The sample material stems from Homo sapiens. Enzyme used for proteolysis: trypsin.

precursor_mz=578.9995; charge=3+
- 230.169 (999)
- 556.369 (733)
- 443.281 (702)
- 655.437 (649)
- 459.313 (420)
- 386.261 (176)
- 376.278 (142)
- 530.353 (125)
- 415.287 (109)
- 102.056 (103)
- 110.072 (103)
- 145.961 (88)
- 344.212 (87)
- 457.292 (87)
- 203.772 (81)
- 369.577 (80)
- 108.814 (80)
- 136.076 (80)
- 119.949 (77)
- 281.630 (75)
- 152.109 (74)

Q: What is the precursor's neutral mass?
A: 1733.977 Da; that is (m/z − 1.00728) times 3.

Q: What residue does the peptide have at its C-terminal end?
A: Lysine (K)

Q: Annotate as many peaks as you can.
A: 376.278 -> y1 +K(tmt) | 344.212 -> b1 +(tmt)-N | 443.281 -> b2 +V | 556.369 -> b3 +L | 655.437 -> b4 +V | 459.313 -> y2-CH4SO | 415.287 -> a2 | 102.056 -> imm. E | 230.169 -> whole tag

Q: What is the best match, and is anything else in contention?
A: (tmt)-NVLVTENNVM(ox)K(tmt)
Confidence: 0.98

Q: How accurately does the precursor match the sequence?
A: The calculated value is m/z 578.9990, and the resulting error is +0.9 ppm.

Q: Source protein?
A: Fibroblast growth factor receptor 2 (FGFR2, P21802), residues 631 to 641.